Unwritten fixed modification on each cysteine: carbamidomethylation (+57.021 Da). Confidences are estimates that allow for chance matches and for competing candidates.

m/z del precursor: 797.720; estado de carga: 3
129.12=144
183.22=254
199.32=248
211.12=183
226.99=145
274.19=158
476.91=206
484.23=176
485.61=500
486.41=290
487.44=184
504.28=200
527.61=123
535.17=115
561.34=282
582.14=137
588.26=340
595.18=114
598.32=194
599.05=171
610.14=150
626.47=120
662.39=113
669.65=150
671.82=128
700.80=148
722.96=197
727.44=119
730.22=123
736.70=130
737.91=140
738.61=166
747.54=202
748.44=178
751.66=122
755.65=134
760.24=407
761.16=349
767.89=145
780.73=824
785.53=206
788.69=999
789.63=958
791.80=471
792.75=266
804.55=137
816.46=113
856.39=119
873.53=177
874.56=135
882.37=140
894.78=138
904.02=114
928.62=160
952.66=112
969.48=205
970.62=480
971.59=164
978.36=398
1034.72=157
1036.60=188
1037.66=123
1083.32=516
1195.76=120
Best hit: QKVAATWSPLGTDCEWGEVTR
Probability correct: 0.99
Modified residues: only the fixed ones
Chemical formula: C104H159N29O34S
Theoretical neutral mass: 2390.1325 Da
Matched intensity: 21%
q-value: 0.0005
Protein match: Probable malate:quinone oxidoreductase (mqo, A0A2N9AV24)
Peak identities: 129.12 b2^2, 485.61 b9^2, 504.28 y4, 561.34 y5, 669.65 b13-H2O^2, 747.54 y6, 760.24 y13^2, 785.53 b7, 791.80 precursor-H2O^3, 969.48 b9, 1036.60 y8, 1037.66 y8 13C

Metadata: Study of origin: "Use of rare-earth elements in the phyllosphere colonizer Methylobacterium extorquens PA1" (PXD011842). The sample is from Methylorubrum extorquens PA1. The study examines how rare-earth elements such as La3+ regulate methanol dehydrogenases and other proteins in the phyllosphere bacterium Methylobacterium extorquens PA1. Proteomes of bacteria recovered from Arabidopsis thaliana leaves (in planta) were compared with those of bacteria grown on plates, and La3+-regulated proteins were identified in defined media. The sample: strain: PA1; material: bacterial cells; setting: in planta (Arabidopsis thaliana phyllosphere). Enzyme: trypsin. Instrument: Orbitrap Fusion, HCD. Fragment tolerance: 0.5 m/z.